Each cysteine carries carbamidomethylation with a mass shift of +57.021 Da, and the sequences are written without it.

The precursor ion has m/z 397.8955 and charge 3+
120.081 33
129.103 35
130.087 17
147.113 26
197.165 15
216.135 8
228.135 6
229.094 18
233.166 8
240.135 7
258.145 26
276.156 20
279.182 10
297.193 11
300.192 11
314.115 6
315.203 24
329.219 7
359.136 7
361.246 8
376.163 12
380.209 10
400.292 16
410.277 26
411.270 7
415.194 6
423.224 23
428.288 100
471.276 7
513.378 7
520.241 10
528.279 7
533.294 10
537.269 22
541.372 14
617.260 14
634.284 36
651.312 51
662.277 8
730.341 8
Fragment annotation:
147.113: y1 +K
276.156: y2 +E
423.224: y3 +F
537.269: y4 +N
651.312: y5 +N
216.135: b2 +KS
315.203: b3 +V
428.288: b4 +L
541.372: b5 +I
129.103: y1-H2O
130.087: y1-NH3
258.145: y2-H2O
520.241: y4-NH3
634.284: y5-NH3
297.193: b3-H2O
410.277: b4-H2O
400.292: a4
513.378: a5
228.135: int IN
229.094: int NN
300.192: int SVL
376.163: int NNF
120.081: F immonium
Likeliest peptide: KSVLINNFEK (99%)
Calculated monoisotopic mass: 1190.6659 Da | Share of listed intensity explained: 79% | Source protein: Polyglutamylase complex subunit TTLL1 (TTLL1, O95922) | Measured neutral mass: 1190.665 Da | Order taken from the database: K1-S2

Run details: Species of origin: Homo sapiens. The peptide ions were fragmented by HCD.